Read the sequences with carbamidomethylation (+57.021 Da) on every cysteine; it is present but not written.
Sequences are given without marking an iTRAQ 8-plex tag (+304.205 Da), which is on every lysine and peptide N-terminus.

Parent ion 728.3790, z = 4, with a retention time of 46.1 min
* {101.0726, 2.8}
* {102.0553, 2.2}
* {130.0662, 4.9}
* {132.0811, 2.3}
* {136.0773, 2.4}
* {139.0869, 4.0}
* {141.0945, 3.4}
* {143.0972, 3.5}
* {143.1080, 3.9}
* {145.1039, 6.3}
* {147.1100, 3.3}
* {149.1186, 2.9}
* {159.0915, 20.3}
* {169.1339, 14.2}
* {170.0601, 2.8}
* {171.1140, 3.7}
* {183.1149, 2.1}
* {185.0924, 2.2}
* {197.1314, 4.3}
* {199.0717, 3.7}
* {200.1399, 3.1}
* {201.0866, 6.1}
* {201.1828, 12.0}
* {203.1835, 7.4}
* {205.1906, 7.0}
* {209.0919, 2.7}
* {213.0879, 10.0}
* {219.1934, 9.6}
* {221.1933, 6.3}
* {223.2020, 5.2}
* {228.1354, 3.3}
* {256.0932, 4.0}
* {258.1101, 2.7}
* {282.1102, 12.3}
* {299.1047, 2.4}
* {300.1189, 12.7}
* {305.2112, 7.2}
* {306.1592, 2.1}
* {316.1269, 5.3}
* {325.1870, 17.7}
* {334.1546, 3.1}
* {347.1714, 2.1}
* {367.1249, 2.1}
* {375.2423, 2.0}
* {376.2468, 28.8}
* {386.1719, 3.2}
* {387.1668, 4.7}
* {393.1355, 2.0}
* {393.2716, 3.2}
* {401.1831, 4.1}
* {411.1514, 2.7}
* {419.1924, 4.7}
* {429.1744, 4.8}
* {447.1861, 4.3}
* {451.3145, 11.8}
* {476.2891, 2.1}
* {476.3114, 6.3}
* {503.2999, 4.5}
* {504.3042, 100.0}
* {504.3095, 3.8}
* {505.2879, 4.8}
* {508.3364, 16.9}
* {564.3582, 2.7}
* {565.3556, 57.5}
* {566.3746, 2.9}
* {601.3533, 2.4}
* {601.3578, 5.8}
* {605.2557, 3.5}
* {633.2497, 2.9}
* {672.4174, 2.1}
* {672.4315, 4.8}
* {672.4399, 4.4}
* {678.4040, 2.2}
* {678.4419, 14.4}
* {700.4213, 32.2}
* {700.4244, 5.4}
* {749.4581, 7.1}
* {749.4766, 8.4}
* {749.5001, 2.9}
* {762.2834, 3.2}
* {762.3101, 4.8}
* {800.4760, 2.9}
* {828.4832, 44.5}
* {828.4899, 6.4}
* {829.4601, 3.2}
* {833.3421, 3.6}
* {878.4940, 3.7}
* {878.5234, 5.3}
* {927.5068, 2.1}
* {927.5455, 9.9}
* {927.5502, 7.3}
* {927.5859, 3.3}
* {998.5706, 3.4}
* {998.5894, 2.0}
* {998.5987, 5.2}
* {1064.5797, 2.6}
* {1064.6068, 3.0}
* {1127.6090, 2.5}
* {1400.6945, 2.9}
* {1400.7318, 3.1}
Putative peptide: AQPVQVAEGSEPDSFWEALGGK
Match probability: 99%
PTMs: only the fixed ones; Monoisotopic mass: 2909.5021 Da; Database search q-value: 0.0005; Neutral mass: 2909.487 Da; Order not fixed by the main ion series: E8-E11, P12-F15
Fragment matches: 102.06 imm E | 159.09 imm W | 300.12 int PDS | 305.21 intact tag | 325.19 int QPV | 375.24 y5++ | 376.25 b1 | 387.17 int WEA | 447.19 int PDSF | 451.31 y1 | 476.31 a2 | 504.31 b2 | 508.34 y2 | 565.36 y3 | 601.36 b3 | 672.43 a4 | 678.44 y4 | 700.42 b4 | 749.48 y5 | 762.31 int PDSFWE | 828.49 b5 | 878.52 y6 | 927.55 b6 | 998.59 b7 | 1064.61 y7 | 1400.73 b11

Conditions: The sample was sourced from Felis catus. Recorded for this sample: time: 7 days post-infection. Peptides were generated by digestion with trypsin. Instrument for these spectra: TripleTOF 5600.